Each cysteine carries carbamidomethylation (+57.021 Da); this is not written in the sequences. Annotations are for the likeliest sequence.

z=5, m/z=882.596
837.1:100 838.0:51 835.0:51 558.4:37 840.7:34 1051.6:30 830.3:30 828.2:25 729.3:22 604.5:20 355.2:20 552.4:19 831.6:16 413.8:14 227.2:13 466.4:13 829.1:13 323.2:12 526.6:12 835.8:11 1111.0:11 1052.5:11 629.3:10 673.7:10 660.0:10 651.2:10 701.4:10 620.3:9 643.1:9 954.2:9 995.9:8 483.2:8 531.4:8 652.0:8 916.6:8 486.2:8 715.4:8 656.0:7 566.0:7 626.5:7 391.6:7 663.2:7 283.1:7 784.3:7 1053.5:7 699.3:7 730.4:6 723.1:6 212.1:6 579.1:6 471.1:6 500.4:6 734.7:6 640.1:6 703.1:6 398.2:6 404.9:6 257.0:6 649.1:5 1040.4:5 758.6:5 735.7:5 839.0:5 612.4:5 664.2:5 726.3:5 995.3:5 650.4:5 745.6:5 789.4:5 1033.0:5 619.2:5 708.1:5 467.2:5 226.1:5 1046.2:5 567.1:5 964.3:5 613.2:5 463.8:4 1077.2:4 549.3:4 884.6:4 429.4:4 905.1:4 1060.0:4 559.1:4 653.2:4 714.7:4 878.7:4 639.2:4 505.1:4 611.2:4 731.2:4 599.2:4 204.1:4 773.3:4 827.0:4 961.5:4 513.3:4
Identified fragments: y2 204.1 | y4 398.2 | y11++ 604.5 | y15++ 837.1 | y20++ 1111.0 | y23+++ 835.0 | b6 729.3 | b7++ 413.8 | b9 1051.6 | b9++ 526.6 | y3-H2O 323.2 | b9 iso1 1052.5
Sequence: MNERPTPPQPEQQQDMPGQTEAMDPRPDHGEHSYVGHGK [99%]
Formula: C183H278N58O64S3
Theoretical neutral mass: 4407.9444 Da
Explained intensity: 29%
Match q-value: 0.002
Measured neutral mass: 4407.944 Da
Stretches of unproven order: M1-T6, P8-Q9, P10-M16, P17-Q19, T20-D24, P25-D28, H29-V35, G36-H37, G38-K39

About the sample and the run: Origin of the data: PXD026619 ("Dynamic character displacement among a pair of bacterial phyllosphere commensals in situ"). The study covers Rhizobium sp. Leaf68 and Sphingomonas sp. Leaf257. Cell pellets lysed in urea with sonication, reduced, alkylated, trypsin digested, C18 desalted; analysed by nanoUPLC on Orbitrap Fusion Tribrid, 3% ACN/0.1% FA resolubilization. Proteins were proteolysed with trypsin. Which instrument and fragmentation? Orbitrap Fusion and HCD. Fragments were measured at unit resolution, so match them within 0.5 m/z.